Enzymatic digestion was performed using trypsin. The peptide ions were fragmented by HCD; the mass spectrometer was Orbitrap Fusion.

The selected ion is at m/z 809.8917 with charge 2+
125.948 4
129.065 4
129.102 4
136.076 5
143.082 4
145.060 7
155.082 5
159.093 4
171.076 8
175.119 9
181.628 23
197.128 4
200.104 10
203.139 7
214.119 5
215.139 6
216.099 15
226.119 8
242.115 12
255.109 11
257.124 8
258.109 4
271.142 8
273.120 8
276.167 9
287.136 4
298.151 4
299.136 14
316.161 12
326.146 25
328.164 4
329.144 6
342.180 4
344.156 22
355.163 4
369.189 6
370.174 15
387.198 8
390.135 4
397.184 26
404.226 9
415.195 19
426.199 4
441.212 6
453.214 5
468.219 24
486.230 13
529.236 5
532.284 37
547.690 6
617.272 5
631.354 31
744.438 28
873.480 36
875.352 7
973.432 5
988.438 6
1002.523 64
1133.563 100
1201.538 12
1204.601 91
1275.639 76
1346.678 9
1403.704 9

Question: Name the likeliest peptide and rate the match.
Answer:
1) SGAGAAAMEELVQQTR: 99%

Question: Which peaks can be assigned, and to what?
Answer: 129.065 (int GA), 143.082 (int AA), 145.060 (b2+), 175.119 (y1+), 200.104 (int AGA), 214.119 (int AAA), 216.099 (b3+), 255.109 (b4-H2O+), 257.124 (int QQ), 271.142 (int AGAA), 273.120 (b4+), 276.167 (y2+), 316.161 (a5+), 326.146 (b5-H2O+), 344.156 (b5+), 387.198 (y3-NH3+), 390.135 (int MEE), 397.184 (b6-H2O+), 404.226 (y3+), 415.195 (b6+), 468.219 (b7-H2O+), 486.230 (b7+), 532.284 (y4+), 617.272 (b8+), 631.354 (y5+), 744.438 (y6+), 873.480 (y7+), 875.352 (b10+), 988.438 (b11+), 1002.523 (y8+), 1133.563 (y9+), 1204.601 (y10+), 1275.639 (y11+), 1346.678 (y12+), 1403.704 (y13+)

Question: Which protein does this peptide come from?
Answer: aspartate-semialdehyde dehydrogenase (Q9LQU9), residues 523 to 538 (shared; other genes: 3).

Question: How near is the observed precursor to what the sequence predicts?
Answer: m/z (calc) = 809.8963; error = -5.7 ppm.